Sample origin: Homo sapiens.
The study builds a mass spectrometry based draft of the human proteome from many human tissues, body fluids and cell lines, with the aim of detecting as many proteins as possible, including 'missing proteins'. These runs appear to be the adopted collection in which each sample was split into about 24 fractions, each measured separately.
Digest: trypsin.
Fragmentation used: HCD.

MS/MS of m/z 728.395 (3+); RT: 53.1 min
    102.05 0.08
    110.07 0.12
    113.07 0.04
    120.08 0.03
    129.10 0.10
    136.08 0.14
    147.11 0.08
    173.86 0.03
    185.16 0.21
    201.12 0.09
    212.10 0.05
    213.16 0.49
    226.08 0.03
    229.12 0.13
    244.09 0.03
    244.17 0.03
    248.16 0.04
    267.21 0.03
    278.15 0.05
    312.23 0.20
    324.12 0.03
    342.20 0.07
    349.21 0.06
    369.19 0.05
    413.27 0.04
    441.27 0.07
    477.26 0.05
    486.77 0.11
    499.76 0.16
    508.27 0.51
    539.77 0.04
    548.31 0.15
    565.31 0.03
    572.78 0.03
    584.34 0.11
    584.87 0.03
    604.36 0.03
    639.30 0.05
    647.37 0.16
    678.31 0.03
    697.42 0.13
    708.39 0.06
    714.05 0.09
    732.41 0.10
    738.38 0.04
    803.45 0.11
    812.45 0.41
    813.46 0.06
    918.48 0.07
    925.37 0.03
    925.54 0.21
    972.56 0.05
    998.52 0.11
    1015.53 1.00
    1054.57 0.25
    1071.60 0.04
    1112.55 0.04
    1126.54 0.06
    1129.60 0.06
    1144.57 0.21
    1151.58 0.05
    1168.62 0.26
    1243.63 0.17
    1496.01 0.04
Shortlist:
1. KGVEGLIDIENPNR[Deamidated]VAQTTK (0.75)
2. KGVEGLIDIENPN[Deamidated]RVAQTTK (0.25)
The fragments leave the site open.
Protein match: 28 kDa heat- and acid-stable phosphoprotein (PDAP1, Q13442)
Ion assignments under the best match:
    102.05 0.08 immonium E
    110.07 0.12 ?
    113.07 0.04 ?
    120.08 0.03 ?
    129.10 0.10 y1-H2O
    136.08 0.14 ?
    147.11 0.08 y1
    173.86 0.03 ?
    185.16 0.21 ?
    201.12 0.09 ?
    212.10 0.05 ?
    213.16 0.49 ?
    226.08 0.03 ?
    229.12 0.13 ?
    244.09 0.03 ?
    244.17 0.03 ?
    248.16 0.04 y2
    267.21 0.03 ?
    278.15 0.05 ?
    312.23 0.20 ?
    324.12 0.03 ?
    342.20 0.07 LID internal
    349.21 0.06 y3
    369.19 0.05 PNR[Deamidated] internal
    413.27 0.04 ?
    441.27 0.07 ?
    477.26 0.05 y4
    486.77 0.11 ?
    499.76 0.16 y9-NH3(2+)
    508.27 0.51 y9(2+)
    539.77 0.04 ?
    548.31 0.15 y5
    565.31 0.03 y10(2+)
    572.78 0.03 ?
    584.34 0.11 b6
    584.87 0.03 ?
    604.36 0.03 ?
    639.30 0.05 ?
    647.37 0.16 y6
    678.31 0.03 ?
    697.42 0.13 b7
    708.39 0.06 ?
    714.05 0.09 ?
    732.41 0.10 ?
    738.38 0.04 ?
    803.45 0.11 ?
    812.45 0.41 b8
    813.46 0.06 ?
    918.48 0.07 ?
    925.37 0.03 ?
    925.54 0.21 b9
    972.56 0.05 ?
    998.52 0.11 y9-NH3
    1015.53 1.00 ?
    1054.57 0.25 b10
    1071.60 0.04 ?
    1112.55 0.04 y10-NH3
    1126.54 0.06 ?
    1129.60 0.06 y10
    1144.57 0.21 ?
    1151.58 0.05 b11-NH3
    1168.62 0.26 b11
    1243.63 0.17 ?
    1496.01 0.04 ?